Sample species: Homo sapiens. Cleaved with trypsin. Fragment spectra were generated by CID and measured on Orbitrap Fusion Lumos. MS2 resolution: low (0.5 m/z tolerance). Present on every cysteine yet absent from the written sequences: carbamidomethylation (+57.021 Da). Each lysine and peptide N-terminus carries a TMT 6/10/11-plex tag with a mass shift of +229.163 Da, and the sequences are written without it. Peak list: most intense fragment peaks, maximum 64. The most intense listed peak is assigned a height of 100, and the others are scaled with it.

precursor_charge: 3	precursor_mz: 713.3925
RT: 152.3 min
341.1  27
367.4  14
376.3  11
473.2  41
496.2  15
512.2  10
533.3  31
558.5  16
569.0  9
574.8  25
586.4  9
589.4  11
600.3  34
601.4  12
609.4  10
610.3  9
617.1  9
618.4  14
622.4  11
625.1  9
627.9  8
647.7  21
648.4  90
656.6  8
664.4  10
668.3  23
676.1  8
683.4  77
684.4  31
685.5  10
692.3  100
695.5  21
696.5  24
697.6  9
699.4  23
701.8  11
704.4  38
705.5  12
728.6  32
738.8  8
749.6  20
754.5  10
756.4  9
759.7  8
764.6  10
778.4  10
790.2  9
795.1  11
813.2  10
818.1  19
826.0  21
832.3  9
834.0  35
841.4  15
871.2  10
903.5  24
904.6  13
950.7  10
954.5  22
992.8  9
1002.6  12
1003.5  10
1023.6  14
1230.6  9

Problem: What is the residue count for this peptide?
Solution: 16 residues long.

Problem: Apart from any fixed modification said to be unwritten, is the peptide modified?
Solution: Yes: oxidation on M10.

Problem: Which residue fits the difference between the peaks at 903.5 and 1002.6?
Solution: The gap is 99.1, which matches valine (V), residue mass 99.1.

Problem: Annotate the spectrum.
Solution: 496.2 [y4], 609.4 [y5], 756.4 [y6], 903.5 [y7], 1002.6 [y8], 558.5 [y9++], 1230.6 [y10], 728.6 [y12++], 473.2 [b2], 683.4 [b4], 1023.6 [b7], 569.0 [b8++], 618.4 [b9++], 692.3 [b10++], 684.4 [b4 isotope], 904.6 [y7 isotope]

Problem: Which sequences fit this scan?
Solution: QDPLPQDLVM(ox)FLHALR
Posterior probability: 0.99

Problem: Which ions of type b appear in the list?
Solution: b2, b4, b7, b8, b9 and b10.